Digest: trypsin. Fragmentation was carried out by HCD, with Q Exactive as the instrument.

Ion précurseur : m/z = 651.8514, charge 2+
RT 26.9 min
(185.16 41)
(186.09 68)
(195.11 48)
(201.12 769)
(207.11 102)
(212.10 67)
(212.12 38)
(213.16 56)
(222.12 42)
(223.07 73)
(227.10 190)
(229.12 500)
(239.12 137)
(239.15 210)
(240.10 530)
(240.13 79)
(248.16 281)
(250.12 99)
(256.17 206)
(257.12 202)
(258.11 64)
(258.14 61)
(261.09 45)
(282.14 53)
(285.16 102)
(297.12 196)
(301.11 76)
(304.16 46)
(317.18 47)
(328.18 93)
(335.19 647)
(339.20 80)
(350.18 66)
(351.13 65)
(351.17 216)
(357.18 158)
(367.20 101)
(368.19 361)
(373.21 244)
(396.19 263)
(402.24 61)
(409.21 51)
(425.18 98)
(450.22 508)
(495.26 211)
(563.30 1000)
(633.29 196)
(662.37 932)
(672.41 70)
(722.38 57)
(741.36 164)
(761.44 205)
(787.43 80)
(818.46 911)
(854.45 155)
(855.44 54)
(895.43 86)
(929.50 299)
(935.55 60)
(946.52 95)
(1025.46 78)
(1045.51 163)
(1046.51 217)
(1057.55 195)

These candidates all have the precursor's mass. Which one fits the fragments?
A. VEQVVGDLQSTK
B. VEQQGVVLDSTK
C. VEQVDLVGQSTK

B: VEQQGVVLDSTK.

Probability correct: 0.99
Peak annotations:
185.16,internal-VL-CO
186.09,internal-QG
201.12,a2
213.16,internal-VL
229.12,b2
240.10,internal-EQ-H2O
248.16,y2
256.17,internal-GVV
257.12,internal-QQ
258.11,internal-EQ
285.16,internal-QGV
317.18,y3-H2O
328.18,internal-VLD
335.19,y3
357.18,b3
450.22,y4
563.30,y5
662.37,y6
722.38,b7-H2O
761.44,y7
818.46,y8
929.50,y9-NH3
946.52,y9
1057.55,y10-NH3